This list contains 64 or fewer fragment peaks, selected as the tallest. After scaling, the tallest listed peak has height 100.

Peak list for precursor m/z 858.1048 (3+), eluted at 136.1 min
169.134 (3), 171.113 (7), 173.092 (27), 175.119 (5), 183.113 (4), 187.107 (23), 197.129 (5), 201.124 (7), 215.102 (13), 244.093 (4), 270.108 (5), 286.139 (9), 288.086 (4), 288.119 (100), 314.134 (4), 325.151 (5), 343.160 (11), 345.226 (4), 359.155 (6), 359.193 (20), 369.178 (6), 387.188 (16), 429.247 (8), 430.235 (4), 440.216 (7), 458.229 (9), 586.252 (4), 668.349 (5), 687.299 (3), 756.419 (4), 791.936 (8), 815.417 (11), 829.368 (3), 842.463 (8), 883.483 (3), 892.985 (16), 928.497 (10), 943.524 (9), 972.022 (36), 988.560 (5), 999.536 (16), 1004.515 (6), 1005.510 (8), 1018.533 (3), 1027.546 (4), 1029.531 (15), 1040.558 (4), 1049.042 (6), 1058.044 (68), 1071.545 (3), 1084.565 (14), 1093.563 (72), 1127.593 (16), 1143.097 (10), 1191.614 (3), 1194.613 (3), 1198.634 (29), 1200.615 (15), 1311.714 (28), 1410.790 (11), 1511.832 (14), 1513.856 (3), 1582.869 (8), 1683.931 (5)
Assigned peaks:
int. VA 171.113
b2 173.092
y1 175.119
int. TV-H2O 183.113
int. DV-CO 187.107
int. TV 201.124
int. DV 215.102
int. AGD 244.093
b3-H2O 270.108
int. ADV 286.139
b3 288.119
int. DVAG 343.160
y3 345.226
a4 359.193
b4-H2O 369.178
b4 387.188
b5-H2O 440.216
b5 458.229
y5 668.349
b8 687.299
y13++ 756.419
y14++ 791.936
y6 815.417
y15++ 842.463
y16++ 892.985
y7 928.497
y18++ 972.022
y8 999.536
y19++ 1029.531
y20-H2O++ 1049.042
y20++ 1058.044
y21-H2O++ 1084.565
y21++ 1093.563
y9 1127.593
y22++ 1143.097
y23-H2O++ 1191.614
y10 1198.634
y23++ 1200.615
y11 1311.714
y12 1410.790
y13 1511.832
y14 1582.869
y15 1683.931
Candidate: TADVAGDGTTTATVLAQAIFH[+57.0215]EGLR (confidence 0.45) or TADVAGDGTTTATVLAQAIFHE[+57.0215]GLR (confidence 0.30) or something else (confidence 0.25)
Same sequence; the site is what is uncertain.
Observed mass: 2571.293 Da

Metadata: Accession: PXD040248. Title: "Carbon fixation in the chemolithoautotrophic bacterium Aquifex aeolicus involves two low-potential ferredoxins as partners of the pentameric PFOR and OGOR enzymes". Source species: Aquifex aeolicus. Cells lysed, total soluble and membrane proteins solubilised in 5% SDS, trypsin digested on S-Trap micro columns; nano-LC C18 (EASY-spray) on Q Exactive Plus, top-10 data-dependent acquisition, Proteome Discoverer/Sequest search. Conditions of this sample: strain: VF5; material: cells; medium: SME mineral medium with H2/CO2 and thiosulfate; time: late exponential phase; extract: soluble fraction. Proteins were proteolysed with trypsin. Fragment ions were generated by HCD.